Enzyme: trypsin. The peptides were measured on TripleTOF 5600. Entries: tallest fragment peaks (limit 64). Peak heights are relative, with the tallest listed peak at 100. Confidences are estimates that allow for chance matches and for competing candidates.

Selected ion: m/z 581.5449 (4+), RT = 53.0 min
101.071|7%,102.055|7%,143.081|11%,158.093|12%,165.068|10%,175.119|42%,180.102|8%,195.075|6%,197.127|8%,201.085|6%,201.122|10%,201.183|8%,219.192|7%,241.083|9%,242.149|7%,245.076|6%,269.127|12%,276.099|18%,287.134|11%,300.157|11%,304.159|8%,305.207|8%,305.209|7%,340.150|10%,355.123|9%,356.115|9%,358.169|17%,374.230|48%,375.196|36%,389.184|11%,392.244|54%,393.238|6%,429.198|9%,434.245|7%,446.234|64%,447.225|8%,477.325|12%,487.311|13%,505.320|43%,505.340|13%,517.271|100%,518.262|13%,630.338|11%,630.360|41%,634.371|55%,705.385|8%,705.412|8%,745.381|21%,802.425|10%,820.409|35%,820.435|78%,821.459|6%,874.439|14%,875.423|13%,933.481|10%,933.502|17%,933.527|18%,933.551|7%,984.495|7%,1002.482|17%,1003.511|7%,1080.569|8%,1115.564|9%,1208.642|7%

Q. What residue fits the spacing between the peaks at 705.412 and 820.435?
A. The residue matching the gap of 115.023 is aspartate (D), residue mass 115.027.

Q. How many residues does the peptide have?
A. The peptide is 18 residues long.

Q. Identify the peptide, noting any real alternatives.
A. (+304.21)-SLEADLM(+15.99)QLQEDLAAAER
ID confidence: 0.99

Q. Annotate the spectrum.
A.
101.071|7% imm(Q),102.055|7% imm(E),143.081|11% internal AA,158.093|12% y_1-NH3,165.068|10% unknown,175.119|42% y_1,180.102|8% unknown,195.075|6% unknown,197.127|8% unknown,201.085|6% internal EA,201.122|10% unknown,201.183|8% unknown,219.192|7% unknown,241.083|9% unknown,242.149|7% internal QL,245.076|6% internal ED,269.127|12% unknown,276.099|18% internal M(+15.99)Q,287.134|11% y_2-NH3,300.157|11% internal ADL,304.159|8% y_2,305.207|8% unknown,305.209|7% unknown,340.150|10% unknown,355.123|9% unknown,356.115|9% unknown,358.169|17% y_3-NH3,374.230|48% unknown,375.196|36% y_3,389.184|11% internal LM(+15.99)Q,392.244|54% b_1,393.238|6% unknown,429.198|9% y_8-NH3 2+,434.245|7% unknown,446.234|64% y_4,447.225|8% unknown,477.325|12% a_2,487.311|13% b_2-H2O,505.320|43% b_2,505.340|13% unknown,517.271|100% y_5,518.262|13% unknown,630.338|11% unknown,630.360|41% y_6,634.371|55% b_3,705.385|8% unknown,705.412|8% b_4,745.381|21% y_7,802.425|10% b_5-H2O,820.409|35% unknown,820.435|78% b_5,821.459|6% unknown,874.439|14% y_8,875.423|13% unknown,933.481|10% unknown,933.502|17% unknown,933.527|18% b_6,933.551|7% unknown,984.495|7% unknown,1002.482|17% y_9,1003.511|7% unknown,1080.569|8% b_7,1115.564|9% y_10,1208.642|7% unknown

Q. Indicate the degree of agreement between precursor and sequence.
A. m/z (calc) = 581.5493; error = -7.5 ppm.

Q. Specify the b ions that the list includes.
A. b1, b2, b3, b4, b5, b6 and b7.

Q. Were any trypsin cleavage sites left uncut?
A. No.